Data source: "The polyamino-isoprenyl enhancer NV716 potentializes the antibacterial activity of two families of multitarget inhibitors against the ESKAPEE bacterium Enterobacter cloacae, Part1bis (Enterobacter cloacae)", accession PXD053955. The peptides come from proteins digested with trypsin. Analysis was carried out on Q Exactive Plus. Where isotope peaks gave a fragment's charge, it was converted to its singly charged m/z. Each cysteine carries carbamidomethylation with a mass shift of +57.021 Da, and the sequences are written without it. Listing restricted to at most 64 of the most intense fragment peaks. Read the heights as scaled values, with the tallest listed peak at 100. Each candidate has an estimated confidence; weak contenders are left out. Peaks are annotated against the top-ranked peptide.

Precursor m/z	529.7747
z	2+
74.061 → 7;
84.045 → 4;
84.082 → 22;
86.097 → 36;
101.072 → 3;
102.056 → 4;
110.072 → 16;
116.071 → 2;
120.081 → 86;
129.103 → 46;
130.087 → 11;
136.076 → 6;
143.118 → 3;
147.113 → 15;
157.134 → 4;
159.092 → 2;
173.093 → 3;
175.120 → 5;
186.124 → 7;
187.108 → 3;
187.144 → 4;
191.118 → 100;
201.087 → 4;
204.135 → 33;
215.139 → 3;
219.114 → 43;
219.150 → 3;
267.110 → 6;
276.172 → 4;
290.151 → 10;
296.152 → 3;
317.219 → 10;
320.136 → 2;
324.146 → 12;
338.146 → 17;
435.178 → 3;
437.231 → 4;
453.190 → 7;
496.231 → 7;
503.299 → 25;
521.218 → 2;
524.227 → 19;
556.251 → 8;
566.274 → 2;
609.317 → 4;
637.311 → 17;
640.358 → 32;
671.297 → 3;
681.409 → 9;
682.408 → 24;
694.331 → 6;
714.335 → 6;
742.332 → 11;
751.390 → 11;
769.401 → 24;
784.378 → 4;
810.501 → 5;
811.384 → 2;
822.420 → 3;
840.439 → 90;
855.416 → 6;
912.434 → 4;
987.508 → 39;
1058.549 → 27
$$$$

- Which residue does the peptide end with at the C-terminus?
  Residue: lysine (K).

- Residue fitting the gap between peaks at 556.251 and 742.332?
  The difference is 186.081, which corresponds to tryptophan (W), residue mass 186.079.

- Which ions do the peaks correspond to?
  191.12 a2 | 840.44 y7 | 120.08 immonium F | 129.10 y1-H2O | 219.11 b2 | 987.51 y8 | 86.10 immonium L/I | 204.14 y2 | 640.36 y5 | 1058.55 precursor | 503.30 y4 | 769.40 y6 | 84.08 immonium K-NH3 | 524.23 int AEHW | 338.15 int AEH | 110.07 immonium H | 147.11 y1 | 324.15 int HW | 742.33 b6 | 130.09 y1-NH3 | 751.39 y6-H2O | 290.15 b3 | 317.22 y3 | 556.25 b5 | 453.19 int EHW | 186.12 y2-H2O | 267.11 int EH | 855.42 b7 | 714.34 a6 | 102.06 immonium E | 84.05 immonium E-H2O | 912.43 b8 | 437.23 int HWL | 201.09 int AE | 296.15 int HW-CO | 173.09 int AE-CO | 187.11 y2-NH3 | 435.18 int EHW-H2O | 159.09 immonium W | 320.14 int AEH-H2O | 566.27 int EHWL

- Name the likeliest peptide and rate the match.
  AFAEHWLGK
How sure: very high

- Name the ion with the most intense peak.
  The peak at m/z 191.118 is the ion a2, which here means the first 2 residues (AF), charge 1+, minus CO.

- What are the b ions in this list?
  b2, b3, b5, b6, b7 and b8.

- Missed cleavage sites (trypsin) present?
  None present.

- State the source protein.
  Succinate--CoA ligase [ADP-forming] subunit beta (sucC, A0A144D5Q5), residues 71 to 79.